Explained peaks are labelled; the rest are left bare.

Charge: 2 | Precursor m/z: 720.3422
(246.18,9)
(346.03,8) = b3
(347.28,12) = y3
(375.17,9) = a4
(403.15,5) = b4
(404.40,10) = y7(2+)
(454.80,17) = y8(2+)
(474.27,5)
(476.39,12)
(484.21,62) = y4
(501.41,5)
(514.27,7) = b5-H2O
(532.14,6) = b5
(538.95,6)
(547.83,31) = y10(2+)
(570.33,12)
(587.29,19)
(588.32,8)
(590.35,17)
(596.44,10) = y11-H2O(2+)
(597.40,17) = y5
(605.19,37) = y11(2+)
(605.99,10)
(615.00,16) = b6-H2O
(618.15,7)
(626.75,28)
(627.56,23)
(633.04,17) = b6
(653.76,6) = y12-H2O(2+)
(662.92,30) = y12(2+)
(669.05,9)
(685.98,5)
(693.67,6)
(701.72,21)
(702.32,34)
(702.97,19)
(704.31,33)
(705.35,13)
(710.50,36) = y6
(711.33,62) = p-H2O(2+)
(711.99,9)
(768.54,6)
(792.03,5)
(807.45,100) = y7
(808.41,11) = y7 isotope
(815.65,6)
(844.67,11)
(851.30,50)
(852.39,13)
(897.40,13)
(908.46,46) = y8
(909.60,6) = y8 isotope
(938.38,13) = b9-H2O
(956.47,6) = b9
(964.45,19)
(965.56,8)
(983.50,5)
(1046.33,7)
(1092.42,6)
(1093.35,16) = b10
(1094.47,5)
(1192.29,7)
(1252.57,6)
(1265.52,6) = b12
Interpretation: DDDGETPLIHATR (very strong)
Modifications: none | Elemental formula: C59H94N18O24 | Calculated mass: 1438.6688 Da | Share of listed intensity explained: 56% | Backbone bonds with an ion: 11 of 12 | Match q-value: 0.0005 | From protein: Os05g0103600 protein (Os05g0103600, Q75M28) | Position in protein: 86-98 | Organism: Oryza sativa | Neutral mass: 1438.670 Da | Residues whose order the peaks leave open: A11-T12

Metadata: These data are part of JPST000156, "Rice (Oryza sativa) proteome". Species of origin: Oryza sativa. Experimental condition: material: undifferentiated cultured cells; extract: tryptic digest; fraction: SCX fraction 2. Protease used: trypsin. MS used: LTQ Orbitrap. Low-resolution MS/MS; allow 0.5 m/z on fragment masses.